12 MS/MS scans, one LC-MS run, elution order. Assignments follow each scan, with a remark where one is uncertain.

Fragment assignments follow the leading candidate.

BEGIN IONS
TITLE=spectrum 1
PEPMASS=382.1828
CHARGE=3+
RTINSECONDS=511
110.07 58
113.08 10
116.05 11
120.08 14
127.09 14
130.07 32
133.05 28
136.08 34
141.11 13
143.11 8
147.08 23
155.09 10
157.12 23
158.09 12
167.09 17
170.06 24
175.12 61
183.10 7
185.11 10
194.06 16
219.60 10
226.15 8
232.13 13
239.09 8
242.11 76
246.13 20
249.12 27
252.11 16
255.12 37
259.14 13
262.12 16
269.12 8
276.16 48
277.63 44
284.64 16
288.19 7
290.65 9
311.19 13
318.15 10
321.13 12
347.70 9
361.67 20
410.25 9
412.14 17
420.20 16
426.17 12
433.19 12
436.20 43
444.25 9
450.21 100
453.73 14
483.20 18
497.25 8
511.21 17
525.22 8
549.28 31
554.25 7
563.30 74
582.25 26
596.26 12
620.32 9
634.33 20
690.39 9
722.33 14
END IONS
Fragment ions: 175.12 (y1), 450.21 (y3), 563.30 (y4), 634.33 (y5), 252.11 (b3), 412.14 (b4), 511.21 (b5), 582.25 (b6), 259.14 (y2-NH3), 433.19 (y3-NH3), 554.25 (a6), 110.07 (immonium H)
Best candidate: GGHC[Carbamidomethyl]VALC[Propionamide]TR - more likely than not, 75%
Observed mass: 1143.527 Da

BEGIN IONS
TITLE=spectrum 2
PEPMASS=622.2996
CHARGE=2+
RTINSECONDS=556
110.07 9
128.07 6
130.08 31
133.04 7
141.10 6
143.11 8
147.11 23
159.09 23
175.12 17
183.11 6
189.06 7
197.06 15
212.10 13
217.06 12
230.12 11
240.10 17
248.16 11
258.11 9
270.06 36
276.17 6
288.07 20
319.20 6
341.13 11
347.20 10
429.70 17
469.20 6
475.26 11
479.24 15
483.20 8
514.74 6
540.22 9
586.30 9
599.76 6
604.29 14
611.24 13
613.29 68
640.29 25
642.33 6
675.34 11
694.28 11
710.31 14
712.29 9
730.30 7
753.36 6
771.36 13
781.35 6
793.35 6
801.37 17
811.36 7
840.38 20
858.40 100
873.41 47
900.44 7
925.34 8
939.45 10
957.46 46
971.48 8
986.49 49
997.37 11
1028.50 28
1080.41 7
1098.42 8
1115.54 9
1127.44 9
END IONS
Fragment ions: 175.12 (y1), 276.17 (y2), 347.20 (y3), 475.26 (y4), 675.34 (y6), 873.41 (y8), 986.49 (y9), 1115.54 (y10), 258.11 (b2), 640.29 (b6), 586.30 (y5-H2O), 240.10 (b2-H2O), 613.29 (p-H2O²⁺)
Best candidate: QELSE[Dehydrated]AEQATR - about even, 40%; or QELS[Dehydrated]EAEQATR - less likely, 35%; or QELSEAE[Dehydrated]QATR - less likely, 15%
Observed mass: 1242.585 Da

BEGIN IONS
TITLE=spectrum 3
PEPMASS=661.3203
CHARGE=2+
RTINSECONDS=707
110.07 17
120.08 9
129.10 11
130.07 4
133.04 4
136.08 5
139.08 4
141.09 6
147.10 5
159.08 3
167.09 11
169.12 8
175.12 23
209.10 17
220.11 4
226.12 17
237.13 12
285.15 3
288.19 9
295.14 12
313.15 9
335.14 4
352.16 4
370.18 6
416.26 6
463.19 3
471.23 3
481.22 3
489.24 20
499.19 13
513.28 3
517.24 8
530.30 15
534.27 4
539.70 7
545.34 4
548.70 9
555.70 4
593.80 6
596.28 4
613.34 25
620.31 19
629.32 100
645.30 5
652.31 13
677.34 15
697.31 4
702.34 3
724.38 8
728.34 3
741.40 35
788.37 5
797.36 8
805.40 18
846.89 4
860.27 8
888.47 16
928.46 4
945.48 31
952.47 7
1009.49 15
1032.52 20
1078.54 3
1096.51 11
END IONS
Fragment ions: 175.12 (y1), 416.26 (y3), 530.30 (y4), 677.34 (y5), 805.40 (y6), 952.47 (y7), 1009.49 (y8), 1096.51 (y9), 226.12 (b2), 313.15 (b3), 517.24 (b5), 645.30 (b6), 513.28 (y4-NH3), 613.34 (y5-CH4SO), 741.40 (y6-CH4SO), 788.37 (y6-NH3), 888.47 (y7-CH4SO), 945.48 (y8-CH4SO), 1032.52 (y9-CH4SO), 295.14 (b3-H2O), 352.16 (b4-H2O), 728.34 (b7-CH4SO), 285.15 (a3), 489.24 (a5), 629.32 (p-CH4SO²⁺), 652.31 (p-H2O²⁺), 120.08 (immonium F)
Best candidate: KD[Dehydrated]SGFQM[Oxidation]NQLR - about even, 55%
Observed mass: 1320.626 Da

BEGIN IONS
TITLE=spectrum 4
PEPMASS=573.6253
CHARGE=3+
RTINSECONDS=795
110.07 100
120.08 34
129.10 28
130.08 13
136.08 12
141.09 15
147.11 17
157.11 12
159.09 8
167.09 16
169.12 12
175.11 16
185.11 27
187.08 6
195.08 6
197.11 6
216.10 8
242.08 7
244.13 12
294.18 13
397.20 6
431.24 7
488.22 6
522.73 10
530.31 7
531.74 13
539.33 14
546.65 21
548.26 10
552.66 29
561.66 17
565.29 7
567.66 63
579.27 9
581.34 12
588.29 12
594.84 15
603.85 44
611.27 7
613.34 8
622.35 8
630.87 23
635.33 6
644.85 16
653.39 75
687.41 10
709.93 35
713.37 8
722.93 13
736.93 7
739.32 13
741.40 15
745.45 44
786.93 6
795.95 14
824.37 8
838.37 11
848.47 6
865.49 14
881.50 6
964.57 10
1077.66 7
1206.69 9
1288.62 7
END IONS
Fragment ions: 147.11 (y1), 294.18 (y2), 431.24 (y3), 881.50 (y7), 838.37 (b7), 488.22 (b8²⁺), 531.74 (b9²⁺), 588.29 (b10²⁺), 1288.62 (b11), 522.73 (b9-H2O²⁺), 579.27 (b10-H2O²⁺), 110.07 (immonium H), 120.08 (immonium F)
Best candidate: GETH[Carbamidomethyl]EQVHSILHFK - less likely, 35%; or [Carbamidomethyl]-GETHEQVHSILHFK - less likely, 10%; or GE[Carbamidomethyl]THEQVHSILHFK - less likely, 10%; or GETHE[Carbamidomethyl]QVHSILHFK - less likely, 10%
Observed mass: 1717.854 Da

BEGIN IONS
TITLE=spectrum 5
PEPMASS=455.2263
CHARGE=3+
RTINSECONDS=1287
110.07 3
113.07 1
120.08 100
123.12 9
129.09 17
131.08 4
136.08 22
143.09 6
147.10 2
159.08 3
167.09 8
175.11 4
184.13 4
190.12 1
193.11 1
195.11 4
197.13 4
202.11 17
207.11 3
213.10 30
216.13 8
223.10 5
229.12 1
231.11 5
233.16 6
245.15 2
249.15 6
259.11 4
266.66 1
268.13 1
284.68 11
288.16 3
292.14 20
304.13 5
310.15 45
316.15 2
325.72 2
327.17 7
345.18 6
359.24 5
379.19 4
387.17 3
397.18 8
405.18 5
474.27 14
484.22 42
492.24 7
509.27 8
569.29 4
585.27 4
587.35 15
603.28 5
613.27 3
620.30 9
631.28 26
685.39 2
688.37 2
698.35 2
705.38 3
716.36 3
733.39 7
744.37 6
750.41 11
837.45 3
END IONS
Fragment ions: 213.10 (y2), 310.15 (y3), 397.18 (y4), 484.22 (y5), 631.28 (y6), 316.15 (y6²⁺), 744.37 (y7), 216.13 (b2), 345.18 (b3), 492.24 (b4), 620.30 (b5), 733.39 (b6), 292.14 (y3-H2O), 613.27 (y6-H2O), 327.17 (b3-H2O), 603.28 (b5-NH3), 716.36 (b6-NH3), 110.07 (immonium H), 120.08 (immonium F)
Best candidate: SKEFQLFSSPHG - almost certain, 99%
Molecular formula: C62H90N16O19 | Calculated mass: 1362.6568 Da | Share of listed intensity explained: 57% | Observed mass: 1362.657 Da | Peptide ends: one end was not made by the enzyme

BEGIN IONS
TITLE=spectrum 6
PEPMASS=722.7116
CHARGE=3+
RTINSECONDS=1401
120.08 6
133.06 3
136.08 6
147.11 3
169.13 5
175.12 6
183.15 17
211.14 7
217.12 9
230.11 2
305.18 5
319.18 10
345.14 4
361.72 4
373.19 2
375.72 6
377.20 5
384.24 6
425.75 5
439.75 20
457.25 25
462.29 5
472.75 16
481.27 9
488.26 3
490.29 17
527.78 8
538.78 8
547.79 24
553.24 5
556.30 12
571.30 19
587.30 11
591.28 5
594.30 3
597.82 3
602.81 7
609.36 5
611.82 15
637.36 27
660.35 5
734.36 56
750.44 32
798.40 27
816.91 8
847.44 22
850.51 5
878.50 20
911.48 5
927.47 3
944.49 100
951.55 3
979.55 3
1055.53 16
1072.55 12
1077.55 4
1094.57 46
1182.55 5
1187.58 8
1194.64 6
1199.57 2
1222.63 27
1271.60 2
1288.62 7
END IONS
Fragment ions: 175.12 (y1), 457.25 (y4), 571.30 (y5), 734.36 (y6), 847.44 (y7), 944.49 (y8), 472.75 (y8²⁺), 1072.55 (y9), 1187.58 (y10), 1288.62 (y11), 377.20 (b3), 490.29 (b4), 637.36 (b5), 319.18 (b5²⁺), 750.44 (b6), 375.72 (b6²⁺), 878.50 (b7), 979.55 (b8), 1094.57 (b9), 547.79 (b9²⁺), 1222.63 (b10), 611.82 (b10²⁺), 660.35 (b11²⁺), 927.47 (y8-NH3), 1055.53 (y9-NH3), 1271.60 (y11-NH3), 481.27 (b8-H2O²⁺), 1077.55 (b9-NH3), 538.78 (b9-H2O²⁺), 602.81 (b10-H2O²⁺), 462.29 (a4), 609.36 (a5), 850.51 (a7), 951.55 (a8), 1194.64 (a10), 230.11 (internal QT), 345.14 (internal QTD), 120.08 (immonium F), 136.08 (immonium Y)
Best candidate: [Delta:H(2)C(2)]-RGHLFLQTDQPIYNPGQR - highly likely, 85%
Calculated mass: 2165.1130 Da | Share of listed intensity explained: 76% | Observed mass: 2165.113 Da

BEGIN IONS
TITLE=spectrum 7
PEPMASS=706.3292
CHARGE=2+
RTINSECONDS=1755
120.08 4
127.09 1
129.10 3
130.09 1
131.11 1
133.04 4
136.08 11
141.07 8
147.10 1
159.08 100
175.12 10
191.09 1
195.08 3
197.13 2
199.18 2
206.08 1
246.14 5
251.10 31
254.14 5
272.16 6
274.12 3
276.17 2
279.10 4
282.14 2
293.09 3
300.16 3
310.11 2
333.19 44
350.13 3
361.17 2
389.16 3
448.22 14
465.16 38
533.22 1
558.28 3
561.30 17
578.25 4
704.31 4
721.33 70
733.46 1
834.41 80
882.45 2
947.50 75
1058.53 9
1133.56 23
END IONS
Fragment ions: 175.12 (y1), 276.17 (y2), 333.19 (y3), 448.22 (y4), 561.30 (y5), 721.33 (y6), 361.17 (y6²⁺), 834.41 (y7), 947.50 (y8), 1133.56 (y9), 279.10 (b2), 465.16 (b3), 578.25 (b4), 558.28 (y9-H2O²⁺), 251.10 (a2), 159.08 (internal GT), 272.16 (internal E[Carbamidomethyl]L-CO), 282.14 (internal E[Carbamidomethyl]L-H2O), 300.16 (internal E[Carbamidomethyl]L), 133.04 (immonium C(cam)), 136.08 (immonium Y)
Best candidate: DYE[Carbamidomethyl]LLC[Carbamidomethyl]LDGTR - highly likely, 90%
Molecular formula: C59H94N16O22S | Calculated mass: 1410.6449 Da | Share of listed intensity explained: 88% | Observed mass: 1410.644 Da

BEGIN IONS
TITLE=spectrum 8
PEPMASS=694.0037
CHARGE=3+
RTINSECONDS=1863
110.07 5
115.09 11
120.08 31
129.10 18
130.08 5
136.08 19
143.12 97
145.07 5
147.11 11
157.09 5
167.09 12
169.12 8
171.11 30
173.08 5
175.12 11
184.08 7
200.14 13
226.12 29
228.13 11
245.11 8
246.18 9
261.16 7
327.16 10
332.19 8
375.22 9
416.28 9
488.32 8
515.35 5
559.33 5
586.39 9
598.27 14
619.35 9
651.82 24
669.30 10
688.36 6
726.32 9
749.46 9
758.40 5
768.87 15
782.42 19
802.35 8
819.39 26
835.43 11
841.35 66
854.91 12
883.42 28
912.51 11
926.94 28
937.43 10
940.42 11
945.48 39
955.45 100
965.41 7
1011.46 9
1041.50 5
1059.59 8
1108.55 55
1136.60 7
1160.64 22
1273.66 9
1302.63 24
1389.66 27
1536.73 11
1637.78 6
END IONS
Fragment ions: 175.12 (y1), 488.32 (y4), 619.35 (y5), 782.42 (y6), 945.48 (y7), 1108.55 (y8), 1302.63 (y9), 651.82 (y9²⁺), 1389.66 (y10), 1536.73 (y11), 768.87 (y11²⁺), 1637.78 (y12), 819.39 (y12²⁺), 854.91 (y13²⁺), 883.42 (y14²⁺), 926.94 (y15²⁺), 955.45 (y16²⁺), 171.11 (b2), 228.13 (b3), 143.12 (a2), 200.14 (a3), 110.07 (immonium H), 120.08 (immonium F), 136.08 (immonium Y)
Best candidate: AVGSGATFSH[Carbamidomethyl]YYYMILSR - highly likely, 90%
Molecular formula: C95H138N24O27S | Calculated mass: 2078.9884 Da | Share of listed intensity explained: 60% | Observed mass: 2078.989 Da

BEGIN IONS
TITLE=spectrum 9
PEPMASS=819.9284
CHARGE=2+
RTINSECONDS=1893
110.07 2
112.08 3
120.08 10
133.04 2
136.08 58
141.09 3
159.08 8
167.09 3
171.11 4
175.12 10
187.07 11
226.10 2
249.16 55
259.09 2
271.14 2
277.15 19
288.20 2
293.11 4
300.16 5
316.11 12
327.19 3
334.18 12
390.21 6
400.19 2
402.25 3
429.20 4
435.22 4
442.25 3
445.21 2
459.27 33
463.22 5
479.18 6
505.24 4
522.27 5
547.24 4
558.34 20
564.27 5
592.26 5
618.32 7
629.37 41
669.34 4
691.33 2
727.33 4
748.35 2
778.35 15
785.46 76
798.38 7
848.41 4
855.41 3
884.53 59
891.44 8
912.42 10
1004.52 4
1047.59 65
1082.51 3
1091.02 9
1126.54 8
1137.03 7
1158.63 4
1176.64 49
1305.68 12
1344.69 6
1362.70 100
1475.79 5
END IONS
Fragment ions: 175.12 (y1), 288.20 (y2), 402.25 (y3), 459.27 (y4), 558.34 (y5), 629.37 (y6), 785.46 (y7), 884.53 (y8), 1047.59 (y9), 1176.64 (y10), 1305.68 (y11), 1362.70 (y12), 1475.79 (y13), 277.15 (b2), 334.18 (b3), 463.22 (b4), 592.26 (b5), 442.25 (y4-NH3), 1158.63 (y10-H2O), 1344.69 (y12-H2O), 445.21 (b4-H2O), 249.16 (a2), 435.22 (a4), 564.27 (a5), 259.09 (internal EE), 293.11 (internal EY), 300.16 (internal LGE), 316.11 (internal GEE), 429.20 (internal LGEE), 479.18 (internal GEEY), 136.08 (immonium Y)
Best candidate: YLGEEYVK[Formyl]AVGNLR - highly likely, 90%
Molecular formula: C74H115N19O23 | Calculated mass: 1637.8413 Da | Share of listed intensity explained: 80% | Observed mass: 1637.842 Da

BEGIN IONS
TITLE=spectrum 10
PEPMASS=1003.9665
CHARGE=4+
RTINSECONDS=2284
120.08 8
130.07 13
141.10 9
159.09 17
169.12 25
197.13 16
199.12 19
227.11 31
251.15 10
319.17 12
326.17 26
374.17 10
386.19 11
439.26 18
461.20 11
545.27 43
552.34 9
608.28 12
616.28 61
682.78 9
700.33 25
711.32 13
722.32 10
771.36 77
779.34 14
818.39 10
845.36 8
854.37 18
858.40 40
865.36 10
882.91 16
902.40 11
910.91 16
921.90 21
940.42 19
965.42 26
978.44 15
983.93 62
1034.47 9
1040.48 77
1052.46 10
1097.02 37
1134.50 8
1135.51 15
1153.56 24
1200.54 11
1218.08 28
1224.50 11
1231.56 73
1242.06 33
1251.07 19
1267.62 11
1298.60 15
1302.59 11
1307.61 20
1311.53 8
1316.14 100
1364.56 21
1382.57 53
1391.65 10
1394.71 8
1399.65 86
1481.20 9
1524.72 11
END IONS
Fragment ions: 319.17 (y3), 545.27 (y5), 771.36 (y7), 386.19 (y7²⁺), 858.40 (y8), 1134.50 (y10), 1231.56 (y11), 616.28 (y11²⁺), 1302.59 (y12), 1399.65 (y13), 700.33 (y13²⁺), 882.91 (y16²⁺), 940.42 (y17²⁺), 983.93 (y18²⁺), 1040.48 (y19²⁺), 1097.02 (y20²⁺), 1153.56 (y21²⁺), 1218.08 (y22²⁺), 1267.62 (y23²⁺), 1316.14 (y24²⁺), 1481.20 (y28²⁺), 1524.72 (y29²⁺), 251.15 (b2), 608.28 (b5), 722.32 (b6), 779.34 (b7), 965.42 (b8), 1052.46 (b9), 1224.50 (b11), 1311.53 (b12), 1382.57 (b13), 854.37 (b16²⁺), 910.91 (b17²⁺), 1200.54 (b22²⁺), 1251.07 (b23²⁺), 1307.61 (b24²⁺), 1391.65 (b26²⁺), 1364.56 (b13-H2O), 682.78 (b13-H2O²⁺), 845.36 (b16-H2O²⁺), 902.40 (b17-NH3²⁺), 1242.06 (b23-H2O²⁺), 1298.60 (b24-H2O²⁺), 326.17 (internal PVE), 374.17 (internal PEF), 439.26 (internal PVEL), 461.20 (internal PEFS), 552.34 (internal PVELI), 120.08 (immonium F), 159.09 (immonium W)
Best candidate: LHDNQNGWSGDSAPVELILSDETLPAPEFSPEPESGR plus a sodium ion in place of a proton (+21.982 Da), site not determined - highly likely, 90%
Observed mass: 4011.837 Da

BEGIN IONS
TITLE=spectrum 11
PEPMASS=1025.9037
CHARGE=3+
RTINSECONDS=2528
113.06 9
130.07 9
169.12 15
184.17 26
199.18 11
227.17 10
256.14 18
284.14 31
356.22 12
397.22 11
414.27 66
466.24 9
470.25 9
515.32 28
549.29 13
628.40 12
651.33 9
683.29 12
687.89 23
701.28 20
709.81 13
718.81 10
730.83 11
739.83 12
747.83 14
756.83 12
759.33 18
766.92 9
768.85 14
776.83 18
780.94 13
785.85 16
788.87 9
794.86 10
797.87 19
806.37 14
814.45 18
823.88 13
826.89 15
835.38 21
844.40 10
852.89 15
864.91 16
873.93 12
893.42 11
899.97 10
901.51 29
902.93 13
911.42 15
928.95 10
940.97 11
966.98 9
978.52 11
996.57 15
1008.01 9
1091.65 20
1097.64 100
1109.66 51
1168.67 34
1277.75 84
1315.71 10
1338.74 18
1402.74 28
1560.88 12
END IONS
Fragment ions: 414.27 (y4), 515.32 (y5), 628.40 (y6), 901.51 (y8), 1097.64 (y10), 1168.67 (y11), 1315.71 (y12), 1402.74 (y13), 227.17 (b2), 356.22 (b3), 996.57 (b9), 1109.66 (b10), 1277.75 (b12), 1560.88 (b14), 780.94 (b14²⁺), 1338.74 (y13-CH4SO), 1091.65 (b10-H2O), 199.18 (a2), 397.22 (internal PWL)
Best candidate: LLELTGPK[Carbamidomethyl]SLPAPWLSM[Oxidation]APVSWITPGLK - more likely than not, 65%
Observed mass: 3074.689 Da

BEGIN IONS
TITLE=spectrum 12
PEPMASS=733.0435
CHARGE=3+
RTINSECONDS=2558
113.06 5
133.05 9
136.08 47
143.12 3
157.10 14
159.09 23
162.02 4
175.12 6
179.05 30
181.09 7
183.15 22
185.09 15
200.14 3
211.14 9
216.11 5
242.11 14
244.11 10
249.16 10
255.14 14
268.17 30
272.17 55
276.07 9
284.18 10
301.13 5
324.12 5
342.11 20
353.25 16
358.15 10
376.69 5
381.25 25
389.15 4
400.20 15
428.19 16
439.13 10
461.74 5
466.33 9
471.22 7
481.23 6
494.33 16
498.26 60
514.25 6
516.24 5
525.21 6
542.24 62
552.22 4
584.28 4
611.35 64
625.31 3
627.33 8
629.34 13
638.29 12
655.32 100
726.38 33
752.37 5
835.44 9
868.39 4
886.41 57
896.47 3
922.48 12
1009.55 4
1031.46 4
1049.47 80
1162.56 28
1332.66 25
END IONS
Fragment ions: 175.12 (y1), 272.17 (y2), 498.26 (y4), 611.35 (y5), 726.38 (y6), 886.41 (y7), 1049.47 (y8), 1162.56 (y9), 1332.66 (y11), 185.09 (b2), 242.11 (b3), 428.19 (b4), 542.24 (b5), 655.32 (b6), 752.37 (b7), 922.48 (b9), 255.14 (y2-NH3), 868.39 (y7-H2O), 1031.46 (y8-H2O), 516.24 (y8-H2O²⁺), 525.21 (b5-NH3), 638.29 (b6-NH3), 157.10 (a2), 400.20 (a4), 627.33 (a6), 244.11 (internal GW), 268.17 (internal PIG), 301.13 (internal WN), 358.15 (internal GWN), 381.25 (internal IPIG), 439.13 (internal YC[Carbamidomethyl]D), 552.22 (internal LYC[Carbamidomethyl]D), 136.08 (immonium Y), 159.09 (immonium W)
Best candidate: [Delta:H(2)C(2)]-SAGWNIPIGLLYC[Carbamidomethyl]DLPEPR - highly likely, 85%
Calculated mass: 2196.1038 Da | Share of listed intensity explained: 77% | Observed mass: 2196.109 Da

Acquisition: The specimen is from Homo sapiens. The sample: material: amniotic fluid. Peptides were produced with trypsin as the protease. The instrument in this experiment was Orbitrap Exploris 480.